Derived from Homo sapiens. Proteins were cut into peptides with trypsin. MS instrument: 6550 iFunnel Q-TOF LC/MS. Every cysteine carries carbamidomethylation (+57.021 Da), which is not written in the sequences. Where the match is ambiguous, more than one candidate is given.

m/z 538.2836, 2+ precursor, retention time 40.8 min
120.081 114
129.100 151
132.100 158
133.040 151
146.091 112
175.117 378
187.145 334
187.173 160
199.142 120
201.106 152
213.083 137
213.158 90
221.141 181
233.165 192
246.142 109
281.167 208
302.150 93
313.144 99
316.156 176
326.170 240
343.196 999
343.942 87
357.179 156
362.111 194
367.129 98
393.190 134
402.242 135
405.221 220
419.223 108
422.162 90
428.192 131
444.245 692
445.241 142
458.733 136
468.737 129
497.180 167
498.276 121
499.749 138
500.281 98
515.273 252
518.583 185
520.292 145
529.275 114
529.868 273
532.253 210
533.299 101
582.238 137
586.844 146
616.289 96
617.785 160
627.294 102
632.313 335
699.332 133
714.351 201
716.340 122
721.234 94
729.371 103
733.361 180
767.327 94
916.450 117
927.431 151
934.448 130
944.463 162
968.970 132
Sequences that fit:
1) FLNWATPNL (very high)
Formula: C52H74N12O13; Calculated mass: 1074.5498 Da; Error: +2.6 ppm; Matched intensity: 34%; Cleavages seen: 5 of 8; Protein match: Mitochondrial carnitine/acylcarnitine carrier protein (SLC25A20, O43772); Position in protein: 293-301; Observed mass: 1074.553 Da; Order not fixed by the main ion series: F1-W4
Identified fragments:
132.10	y1
246.14	y2
343.20	y3
444.25	y4
515.27	y5
632.31	b5
733.36	b6
944.46	b8
326.17	y3-17
716.34	b6-17
927.43	b8-17
233.17	a2
529.28	precursor-18^2+
120.08	imm(F)